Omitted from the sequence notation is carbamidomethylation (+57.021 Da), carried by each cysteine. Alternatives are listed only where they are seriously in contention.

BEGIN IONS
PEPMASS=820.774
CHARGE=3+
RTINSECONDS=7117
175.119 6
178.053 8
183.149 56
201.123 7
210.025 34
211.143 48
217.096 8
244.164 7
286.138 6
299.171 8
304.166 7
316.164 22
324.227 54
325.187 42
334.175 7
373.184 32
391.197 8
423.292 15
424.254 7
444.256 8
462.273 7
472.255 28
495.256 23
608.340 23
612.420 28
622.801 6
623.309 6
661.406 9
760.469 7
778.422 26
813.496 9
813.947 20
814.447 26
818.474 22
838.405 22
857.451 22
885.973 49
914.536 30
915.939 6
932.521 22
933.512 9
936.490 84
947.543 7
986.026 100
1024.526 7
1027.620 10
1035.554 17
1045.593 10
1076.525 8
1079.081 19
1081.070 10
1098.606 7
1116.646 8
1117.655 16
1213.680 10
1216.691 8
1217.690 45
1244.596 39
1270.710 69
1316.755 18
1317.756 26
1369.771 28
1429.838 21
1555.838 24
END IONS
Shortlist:
* GVFSVVTGSAGEVGGELTSNPIVRK (prob. 99%)
Modifications: none; Elemental formula: C107H178N30O36; Theoretical neutral mass: 2459.3020 Da; Matched intensity: 61%; From protein: Glutarate-semialdehyde dehydrogenase (davD, Q9I6M5); Precursor neutral mass: 2459.300 Da; Stretches of unproven order: G1-F3, G11-E12, G15-E16, S19-N20, P21-K25
What each peak is: y5 (612.420); y7 (813.496); y8 (914.536); y9 (1027.620); y11 (1213.680); y12 (1270.710); y13 (1369.771); y15 (1555.838); y15^2+ (778.422); y16^2+ (813.947); y17^2+ (857.451); y18^2+ (885.973); y19^2+ (936.490); y20^2+ (986.026); y21^2+ (1035.554); y22^2+ (1079.081); b3 (304.166); b4 (391.197); b4-H2O (373.184); b5-H2O (472.255); int. PI-CO (183.149); int. VT (201.123); int. PI (211.143); int. GEV (286.138); int. VFS-H2O (316.164); int. NPI (325.187); int. VFS (334.175); int. NPIV (424.254); y16^2+ M+1 (814.447)

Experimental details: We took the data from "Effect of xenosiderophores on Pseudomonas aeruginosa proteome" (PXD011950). The biological material was derived from Pseudomonas aeruginosa PAO1. Cleaved with trypsin. Measurements were performed with Q Exactive as the instrument.